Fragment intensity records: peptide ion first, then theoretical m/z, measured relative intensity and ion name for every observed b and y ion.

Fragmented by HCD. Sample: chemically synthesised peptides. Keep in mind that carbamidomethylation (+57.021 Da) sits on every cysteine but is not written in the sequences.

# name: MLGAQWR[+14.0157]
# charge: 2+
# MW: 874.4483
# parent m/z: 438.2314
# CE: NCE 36
MZ | I(rel) | label
189.135 | 62 | y1
245.132 | 8 | b2
302.153 | 6 | b3
375.214 | 11 | y2
503.272 | 5 | y3
574.310 | 9 | y4
631.331 | 100 | y5
744.415 | 23 | y6
END

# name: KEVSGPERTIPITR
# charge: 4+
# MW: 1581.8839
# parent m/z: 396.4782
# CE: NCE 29
MZ | I(rel) | label
175.119 | 20 | y1
243.655 | 70 | y4++
258.145 | 6 | b2
276.167 | 83 | y2
357.213 | 12 | b3
389.251 | 62 | y3
442.235 | 13 | b8++
444.245 | 7 | b4
486.303 | 100 | y4
492.759 | 63 | b9++
501.267 | 21 | b5
541.819 | 20 | y9++
549.301 | 52 | b10++
570.330 | 9 | y10++
597.828 | 2 | b11++
598.320 | 3 | b6
727.362 | 6 | b7
END

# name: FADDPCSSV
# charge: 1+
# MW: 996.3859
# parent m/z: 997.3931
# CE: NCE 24
MZ | I(rel) | label
449.167 | 5 | b4
452.181 | 2 | y4
546.219 | 6 | b5
549.234 | 100 | y5
664.261 | 11 | y6
706.250 | 22 | b6
779.288 | 6 | y7
793.282 | 30 | b7
850.325 | 2 | y8
880.314 | 37 | b8
END

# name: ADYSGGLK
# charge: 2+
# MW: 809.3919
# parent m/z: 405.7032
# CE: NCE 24
MZ | I(rel) | label
147.113 | 9 | y1
187.071 | 35 | b2
260.197 | 3 | y2
312.671 | 14 | y6++
317.218 | 4 | y3
350.135 | 4 | b3
374.240 | 28 | y4
437.167 | 2 | b4
461.272 | 55 | y5
624.335 | 100 | y6
739.362 | 38 | y7
END

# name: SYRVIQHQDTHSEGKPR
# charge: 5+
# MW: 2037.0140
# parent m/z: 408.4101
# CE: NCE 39
MZ | I(rel) | label
136.589 | 11 | y2++
175.119 | 63 | y1
204.106 | 3 | b3++
251.103 | 3 | b2
272.172 | 100 | y2
310.182 | 4 | b5++
337.185 | 3 | y6++
400.267 | 4 | y3
405.714 | 8 | y7++
407.204 | 49 | b3
442.741 | 5 | b7++
457.288 | 56 | y4
506.272 | 19 | b4
564.283 | 12 | b9++
586.331 | 21 | y5
619.356 | 16 | b5
673.363 | 51 | y6
683.337 | 3 | b11++
747.415 | 25 | b6
810.422 | 6 | y7
884.474 | 4 | b7
911.469 | 4 | y8
1026.496 | 3 | y9
END

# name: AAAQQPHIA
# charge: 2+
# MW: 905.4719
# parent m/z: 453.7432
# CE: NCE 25
MZ | I(rel) | label
143.081 | 80 | b2
203.139 | 4 | y2
214.119 | 24 | b3
340.198 | 21 | y3
342.177 | 17 | b4
347.188 | 20 | y6++
352.677 | 4 | b7++
382.706 | 48 | y7++
409.219 | 5 | b8++
418.225 | 24 | y8++
437.251 | 100 | y4
470.236 | 15 | b5
565.309 | 49 | y5
693.368 | 40 | y6
704.347 | 6 | b7
764.405 | 98 | y7
835.442 | 9 | y8
END

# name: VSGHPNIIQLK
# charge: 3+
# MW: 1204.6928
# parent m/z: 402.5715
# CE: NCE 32
MZ | I(rel) | label
147.113 | 28 | y1
187.108 | 4 | b2
260.197 | 25 | y2
353.188 | 5 | b7++
381.188 | 3 | b4
388.255 | 21 | y3
413.263 | 13 | y7++
481.793 | 15 | y8++
501.340 | 19 | y4
510.303 | 3 | y9++
553.819 | 21 | y10++
592.284 | 2 | b6
614.424 | 8 | y5
705.368 | 2 | b7
728.466 | 13 | y6
825.519 | 100 | y7
END

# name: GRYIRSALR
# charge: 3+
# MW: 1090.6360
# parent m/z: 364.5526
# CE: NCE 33
MZ | I(rel) | label
175.119 | 82 | y1
180.124 | 2 | y3++
214.130 | 27 | b2
288.203 | 23 | y2
301.690 | 8 | y5++
323.693 | 14 | b5++
358.232 | 29 | y6++
359.240 | 37 | y3
367.209 | 13 | b6++
377.193 | 29 | b3
402.727 | 24 | b7++
439.764 | 100 | y7++
446.272 | 70 | y4
459.269 | 9 | b8++
490.277 | 18 | b4
END

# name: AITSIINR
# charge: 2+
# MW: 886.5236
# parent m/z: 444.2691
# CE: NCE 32
MZ | I(rel) | label
175.119 | 8 | y1
185.128 | 24 | b2
258.169 | 1 | y4++
286.176 | 3 | b3
289.162 | 6 | y2
402.246 | 25 | y3
515.330 | 19 | y4
602.362 | 34 | y5
703.410 | 100 | y6
END

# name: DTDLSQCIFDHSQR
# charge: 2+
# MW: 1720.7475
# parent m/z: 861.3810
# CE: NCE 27
MZ | I(rel) | label
175.119 | 24 | y1
217.082 | 12 | b2
303.178 | 18 | y2
332.109 | 100 | b3
390.210 | 41 | y3
445.193 | 29 | b4
527.268 | 71 | y4
532.225 | 24 | b5
639.288 | 47 | y10++
642.295 | 53 | y5
695.830 | 59 | y11++
753.344 | 24 | y12++
789.364 | 88 | y6
803.868 | 41 | y13++
820.314 | 18 | b7
902.448 | 41 | y7
933.398 | 12 | b8
1062.479 | 76 | y8
1190.537 | 41 | y9
1277.569 | 71 | y10
1332.552 | 12 | b11
1390.653 | 6 | y11
END

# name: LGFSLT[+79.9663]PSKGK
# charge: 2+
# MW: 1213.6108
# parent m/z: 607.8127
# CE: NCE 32
MZ | I(rel) | label
147.113 | 17 | y1
171.113 | 22 | b2
204.134 | 26 | y2
318.181 | 12 | b3
332.229 | 11 | y3
405.213 | 12 | b4
405.710 | 3 | y7++
419.261 | 8 | y4
449.226 | 18 | y8++
516.314 | 100 | y5
522.760 | 21 | y9++
551.271 | 23 | y10++
697.328 | 13 | y6
810.412 | 16 | y7
897.444 | 42 | y8
1044.513 | 6 | y9
1101.534 | 17 | y10
END

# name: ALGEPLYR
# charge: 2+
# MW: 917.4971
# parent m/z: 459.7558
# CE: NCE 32
MZ | I(rel) | label
175.119 | 8 | y1
185.128 | 20 | b2
242.150 | 14 | b3
274.663 | 7 | y4++
338.182 | 4 | y2
371.193 | 2 | b4
451.266 | 3 | y3
548.319 | 81 | y4
677.362 | 6 | y5
734.383 | 100 | y6
847.467 | 3 | y7
END

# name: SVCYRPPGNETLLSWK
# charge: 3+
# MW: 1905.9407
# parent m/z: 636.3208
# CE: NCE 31
MZ | I(rel) | label
147.113 | 11 | y1
187.108 | 17 | b2
333.192 | 13 | y2
347.138 | 4 | b3
420.224 | 17 | y3
533.308 | 11 | y4
621.330 | 5 | y11++
646.392 | 5 | y5
666.303 | 3 | b5
699.380 | 12 | y12++
747.440 | 5 | y6
780.912 | 32 | y13++
860.927 | 100 | y14++
1241.652 | 5 | y11
END